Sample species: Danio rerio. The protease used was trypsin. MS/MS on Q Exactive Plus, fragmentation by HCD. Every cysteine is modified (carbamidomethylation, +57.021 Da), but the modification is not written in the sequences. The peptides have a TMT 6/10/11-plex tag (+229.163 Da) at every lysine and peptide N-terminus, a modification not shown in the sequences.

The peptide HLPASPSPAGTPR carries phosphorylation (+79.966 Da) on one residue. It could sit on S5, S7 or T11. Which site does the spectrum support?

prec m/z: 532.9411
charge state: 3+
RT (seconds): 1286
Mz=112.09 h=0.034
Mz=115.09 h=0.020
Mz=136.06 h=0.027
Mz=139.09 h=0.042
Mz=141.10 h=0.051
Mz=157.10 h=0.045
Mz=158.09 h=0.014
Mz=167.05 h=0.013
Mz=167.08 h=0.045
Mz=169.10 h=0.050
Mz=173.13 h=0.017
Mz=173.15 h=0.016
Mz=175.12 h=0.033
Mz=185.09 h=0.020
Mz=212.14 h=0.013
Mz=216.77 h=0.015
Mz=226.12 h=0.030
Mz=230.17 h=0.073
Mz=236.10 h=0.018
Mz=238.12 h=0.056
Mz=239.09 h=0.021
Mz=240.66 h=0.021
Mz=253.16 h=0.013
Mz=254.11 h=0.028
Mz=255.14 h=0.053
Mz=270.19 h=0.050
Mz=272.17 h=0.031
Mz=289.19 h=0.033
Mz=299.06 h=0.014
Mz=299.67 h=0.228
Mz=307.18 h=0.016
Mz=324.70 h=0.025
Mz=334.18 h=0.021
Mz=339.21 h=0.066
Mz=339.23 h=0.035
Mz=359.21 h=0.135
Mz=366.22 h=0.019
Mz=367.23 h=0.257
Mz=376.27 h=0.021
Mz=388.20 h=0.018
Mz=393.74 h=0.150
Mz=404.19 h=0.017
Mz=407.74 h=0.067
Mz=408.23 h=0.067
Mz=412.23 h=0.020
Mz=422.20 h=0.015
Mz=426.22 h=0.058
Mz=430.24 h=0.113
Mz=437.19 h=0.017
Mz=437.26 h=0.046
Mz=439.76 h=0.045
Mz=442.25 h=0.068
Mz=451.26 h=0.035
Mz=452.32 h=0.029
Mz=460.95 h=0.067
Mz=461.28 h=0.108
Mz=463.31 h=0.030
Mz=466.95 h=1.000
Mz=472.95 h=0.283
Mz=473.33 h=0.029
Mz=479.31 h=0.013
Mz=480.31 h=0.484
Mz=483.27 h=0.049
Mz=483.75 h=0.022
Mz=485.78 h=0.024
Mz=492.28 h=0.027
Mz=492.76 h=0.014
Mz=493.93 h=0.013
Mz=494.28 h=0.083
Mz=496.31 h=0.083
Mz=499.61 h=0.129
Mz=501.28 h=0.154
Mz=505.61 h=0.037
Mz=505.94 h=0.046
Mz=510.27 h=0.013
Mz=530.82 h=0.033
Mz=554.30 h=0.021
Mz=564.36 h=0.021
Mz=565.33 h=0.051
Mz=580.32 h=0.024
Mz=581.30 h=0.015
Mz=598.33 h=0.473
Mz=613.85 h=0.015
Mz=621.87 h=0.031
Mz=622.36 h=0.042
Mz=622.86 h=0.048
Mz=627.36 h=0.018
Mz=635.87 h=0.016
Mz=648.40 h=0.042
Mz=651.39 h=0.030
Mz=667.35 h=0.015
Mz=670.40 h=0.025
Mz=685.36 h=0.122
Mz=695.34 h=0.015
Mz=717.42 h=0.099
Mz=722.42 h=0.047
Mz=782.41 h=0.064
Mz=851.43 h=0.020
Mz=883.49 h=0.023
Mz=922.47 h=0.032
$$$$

What is seen for y(7) at 685.36 and y(8) at 782.41 fits S5 and does not fit S7. y(6)(2+) at 299.67, y(5) at 501.28 and y(6) at 598.33: consistent with S5, not with T11. The site turns out to be S5: HLPAS[+79.9663]PSPAGTPR.

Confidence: firm
Explained peaks:
175.12 → y(1)
272.17 → y(2)
430.24 → y(4)
501.28 → y(5)
598.33 → y(6)
299.67 → y(6)(2+)
685.36 → y(7)
782.41 → y(8)
367.23 → b(1)
480.31 → b(2)
240.66 → b(2)(2+)
289.19 → b(3)(2+)
648.40 → b(4)
324.70 → b(4)(2+)
158.09 → y(1)-NH3
255.14 → y(2)-NH3
412.23 → y(4)-H2O
580.32 → y(6)-H2O
581.30 → y(6)-NH3
667.35 → y(7)-H2O
334.18 → y(7)-H2O(2+)
851.43 → y(9)-H3PO4
426.22 → y(9)-H3PO4(2+)
922.47 → y(10)-H3PO4
510.27 → y(11)-H3PO4(2+)
717.42 → b(5)-H3PO4
359.21 → b(5)-H3PO4(2+)
407.74 → b(6)-H3PO4(2+)
451.26 → b(7)-H3PO4(2+)
339.23 → a(1)
452.32 → a(2)
141.10 → internal PA-CO
157.10 → internal PS-CO
167.08 → internal PS-H2O
169.10 → internal PA
185.09 → internal PS
226.12 → internal PAG
112.09 → R-NH3 immonium
230.17 → whole tag